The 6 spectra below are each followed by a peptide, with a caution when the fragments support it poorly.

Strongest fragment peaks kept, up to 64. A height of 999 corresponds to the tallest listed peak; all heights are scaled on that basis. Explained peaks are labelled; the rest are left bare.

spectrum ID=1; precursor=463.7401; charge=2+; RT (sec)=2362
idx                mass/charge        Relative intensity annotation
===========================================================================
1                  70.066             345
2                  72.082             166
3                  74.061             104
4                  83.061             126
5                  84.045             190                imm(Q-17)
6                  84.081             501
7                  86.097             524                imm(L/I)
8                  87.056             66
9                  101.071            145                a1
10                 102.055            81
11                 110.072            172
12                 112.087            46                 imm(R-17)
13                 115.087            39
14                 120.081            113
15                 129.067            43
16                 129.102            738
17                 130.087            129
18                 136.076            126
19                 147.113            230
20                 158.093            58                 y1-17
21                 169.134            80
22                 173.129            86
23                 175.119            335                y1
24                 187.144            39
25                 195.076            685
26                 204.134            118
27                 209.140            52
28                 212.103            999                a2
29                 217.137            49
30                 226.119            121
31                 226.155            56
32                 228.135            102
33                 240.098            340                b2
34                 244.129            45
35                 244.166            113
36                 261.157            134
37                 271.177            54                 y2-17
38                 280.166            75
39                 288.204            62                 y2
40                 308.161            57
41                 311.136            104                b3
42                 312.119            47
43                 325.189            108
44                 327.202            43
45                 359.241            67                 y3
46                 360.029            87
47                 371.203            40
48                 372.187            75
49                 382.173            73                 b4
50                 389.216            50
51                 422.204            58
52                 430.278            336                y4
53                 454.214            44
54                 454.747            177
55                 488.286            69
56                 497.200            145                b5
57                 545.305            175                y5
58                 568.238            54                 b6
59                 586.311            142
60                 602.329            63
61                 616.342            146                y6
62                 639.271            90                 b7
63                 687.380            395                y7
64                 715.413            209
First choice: QE[-18.0106]AADAALR
Est. probability: 0.90
Modifications: dehydration on E2 | Molecular formula: C38H63N13O14 | Source protein: Double-stranded RNA-specific adenosine deaminase (ADAR, P55265) | Taxon: Homo sapiens

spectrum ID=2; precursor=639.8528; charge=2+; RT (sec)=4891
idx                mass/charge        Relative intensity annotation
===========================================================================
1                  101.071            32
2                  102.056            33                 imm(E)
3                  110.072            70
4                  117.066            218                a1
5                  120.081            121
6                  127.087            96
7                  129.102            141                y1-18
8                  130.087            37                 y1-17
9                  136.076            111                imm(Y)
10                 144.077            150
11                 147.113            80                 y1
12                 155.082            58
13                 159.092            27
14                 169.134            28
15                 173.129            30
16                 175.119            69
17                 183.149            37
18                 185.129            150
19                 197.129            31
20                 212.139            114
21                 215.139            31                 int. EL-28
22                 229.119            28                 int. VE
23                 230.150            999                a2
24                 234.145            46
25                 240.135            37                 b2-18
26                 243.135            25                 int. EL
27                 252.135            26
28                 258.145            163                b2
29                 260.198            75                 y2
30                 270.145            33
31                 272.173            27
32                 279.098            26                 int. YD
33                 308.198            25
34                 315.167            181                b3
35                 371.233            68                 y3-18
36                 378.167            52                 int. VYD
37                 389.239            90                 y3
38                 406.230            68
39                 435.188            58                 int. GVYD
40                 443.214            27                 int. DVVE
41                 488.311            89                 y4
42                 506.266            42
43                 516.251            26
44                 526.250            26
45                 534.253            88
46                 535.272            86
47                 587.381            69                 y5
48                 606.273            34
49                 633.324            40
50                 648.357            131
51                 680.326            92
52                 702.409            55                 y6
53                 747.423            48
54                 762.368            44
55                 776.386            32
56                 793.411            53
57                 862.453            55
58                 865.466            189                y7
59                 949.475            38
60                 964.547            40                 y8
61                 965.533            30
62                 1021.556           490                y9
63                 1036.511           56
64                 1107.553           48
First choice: [+57.0215]-SIGVYDVVELK
Est. probability: 0.60

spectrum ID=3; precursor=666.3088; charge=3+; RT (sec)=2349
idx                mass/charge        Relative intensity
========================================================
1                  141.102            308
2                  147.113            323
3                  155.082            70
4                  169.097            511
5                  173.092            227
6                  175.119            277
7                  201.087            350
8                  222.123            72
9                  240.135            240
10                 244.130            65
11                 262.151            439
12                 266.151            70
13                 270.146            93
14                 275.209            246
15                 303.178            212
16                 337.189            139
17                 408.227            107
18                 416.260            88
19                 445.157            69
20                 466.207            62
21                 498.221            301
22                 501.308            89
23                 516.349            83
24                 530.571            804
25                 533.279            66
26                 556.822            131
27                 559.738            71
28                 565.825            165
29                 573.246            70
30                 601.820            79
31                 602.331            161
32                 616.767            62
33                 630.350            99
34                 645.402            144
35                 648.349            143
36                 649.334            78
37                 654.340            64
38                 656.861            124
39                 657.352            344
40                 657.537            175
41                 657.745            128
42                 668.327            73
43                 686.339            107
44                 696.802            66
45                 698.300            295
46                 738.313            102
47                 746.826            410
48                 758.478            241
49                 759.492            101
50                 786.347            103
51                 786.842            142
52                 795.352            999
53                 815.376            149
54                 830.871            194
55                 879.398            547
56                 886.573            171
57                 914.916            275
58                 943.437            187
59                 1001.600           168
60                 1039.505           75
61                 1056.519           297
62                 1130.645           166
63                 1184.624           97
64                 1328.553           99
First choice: unassigned

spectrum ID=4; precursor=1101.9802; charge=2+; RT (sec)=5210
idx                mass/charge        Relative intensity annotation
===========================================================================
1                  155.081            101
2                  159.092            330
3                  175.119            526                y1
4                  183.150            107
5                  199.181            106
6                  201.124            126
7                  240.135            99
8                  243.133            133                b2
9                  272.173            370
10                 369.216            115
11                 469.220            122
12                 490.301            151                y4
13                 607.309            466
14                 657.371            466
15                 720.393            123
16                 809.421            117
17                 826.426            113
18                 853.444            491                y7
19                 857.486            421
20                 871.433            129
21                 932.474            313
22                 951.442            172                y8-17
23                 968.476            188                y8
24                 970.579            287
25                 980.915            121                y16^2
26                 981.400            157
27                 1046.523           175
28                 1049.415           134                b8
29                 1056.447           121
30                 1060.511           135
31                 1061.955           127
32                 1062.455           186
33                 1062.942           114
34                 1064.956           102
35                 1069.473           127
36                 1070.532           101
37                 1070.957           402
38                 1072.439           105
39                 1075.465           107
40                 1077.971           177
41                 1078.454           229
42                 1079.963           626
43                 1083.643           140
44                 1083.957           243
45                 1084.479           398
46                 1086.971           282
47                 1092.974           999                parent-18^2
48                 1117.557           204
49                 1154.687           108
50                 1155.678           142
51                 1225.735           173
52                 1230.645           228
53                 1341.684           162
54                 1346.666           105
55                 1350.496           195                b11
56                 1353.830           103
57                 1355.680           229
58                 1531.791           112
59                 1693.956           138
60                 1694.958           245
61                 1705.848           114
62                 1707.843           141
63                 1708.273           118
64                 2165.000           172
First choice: IEIESFYEGEDFSETLTR with a potassium ion in place of a proton (+37.956 Da) (unlocalised)
Est. probability: 0.40

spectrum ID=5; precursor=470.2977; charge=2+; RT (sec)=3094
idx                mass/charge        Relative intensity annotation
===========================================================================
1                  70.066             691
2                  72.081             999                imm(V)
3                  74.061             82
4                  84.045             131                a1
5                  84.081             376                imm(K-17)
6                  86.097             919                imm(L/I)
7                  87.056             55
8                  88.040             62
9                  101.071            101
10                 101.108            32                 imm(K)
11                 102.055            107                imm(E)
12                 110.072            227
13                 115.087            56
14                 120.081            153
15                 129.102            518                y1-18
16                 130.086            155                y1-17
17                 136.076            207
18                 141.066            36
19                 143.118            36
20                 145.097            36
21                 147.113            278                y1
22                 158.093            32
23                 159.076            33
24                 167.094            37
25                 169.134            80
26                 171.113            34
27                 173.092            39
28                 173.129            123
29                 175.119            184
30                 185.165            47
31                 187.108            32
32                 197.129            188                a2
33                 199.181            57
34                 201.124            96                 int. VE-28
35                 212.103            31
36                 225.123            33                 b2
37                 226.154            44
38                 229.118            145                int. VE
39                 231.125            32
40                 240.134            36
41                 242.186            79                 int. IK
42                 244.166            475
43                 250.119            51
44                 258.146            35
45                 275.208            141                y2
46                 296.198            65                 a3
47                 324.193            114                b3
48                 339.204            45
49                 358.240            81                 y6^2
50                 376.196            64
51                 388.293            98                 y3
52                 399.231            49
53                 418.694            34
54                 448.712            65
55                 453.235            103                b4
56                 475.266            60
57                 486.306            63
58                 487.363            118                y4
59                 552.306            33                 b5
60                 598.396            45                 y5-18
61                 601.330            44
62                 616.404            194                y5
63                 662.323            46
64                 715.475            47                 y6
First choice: [-18.0106]-ELVEVIKK
Est. probability: 0.70

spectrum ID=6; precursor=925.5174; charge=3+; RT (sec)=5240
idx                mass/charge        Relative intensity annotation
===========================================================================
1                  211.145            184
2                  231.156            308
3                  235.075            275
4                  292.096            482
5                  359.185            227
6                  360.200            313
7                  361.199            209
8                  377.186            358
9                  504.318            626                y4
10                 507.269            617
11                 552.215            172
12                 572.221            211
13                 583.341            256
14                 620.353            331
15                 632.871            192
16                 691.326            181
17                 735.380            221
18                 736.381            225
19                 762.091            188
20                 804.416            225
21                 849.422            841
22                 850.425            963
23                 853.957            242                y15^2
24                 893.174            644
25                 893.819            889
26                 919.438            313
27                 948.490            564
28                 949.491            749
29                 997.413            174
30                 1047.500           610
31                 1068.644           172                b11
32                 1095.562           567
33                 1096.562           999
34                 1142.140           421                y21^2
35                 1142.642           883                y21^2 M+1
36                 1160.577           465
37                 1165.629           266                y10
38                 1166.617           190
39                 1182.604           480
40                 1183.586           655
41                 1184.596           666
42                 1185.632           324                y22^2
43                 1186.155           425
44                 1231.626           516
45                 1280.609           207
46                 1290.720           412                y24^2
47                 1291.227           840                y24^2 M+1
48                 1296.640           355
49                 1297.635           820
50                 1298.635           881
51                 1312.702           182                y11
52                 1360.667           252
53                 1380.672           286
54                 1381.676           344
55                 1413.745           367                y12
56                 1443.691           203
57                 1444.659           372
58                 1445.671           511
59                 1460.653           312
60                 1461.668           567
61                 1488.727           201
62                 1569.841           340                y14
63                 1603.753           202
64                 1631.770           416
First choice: PPPLSPPVLGLHGVTFGYQGQKPLFK
Est. probability: 0.90
Modifications: none | Molecular formula: C134H204N32O32 | Source protein: ATP-binding cassette sub-family F member 1 (ABCF1, Q8NE71) | Taxon: Homo sapiens

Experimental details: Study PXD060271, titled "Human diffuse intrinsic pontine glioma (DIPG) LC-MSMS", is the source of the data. The sample was prepared from Homo sapiens. Enzyme: trypsin. Instrument and fragmentation method: Q Exactive HF, HCD.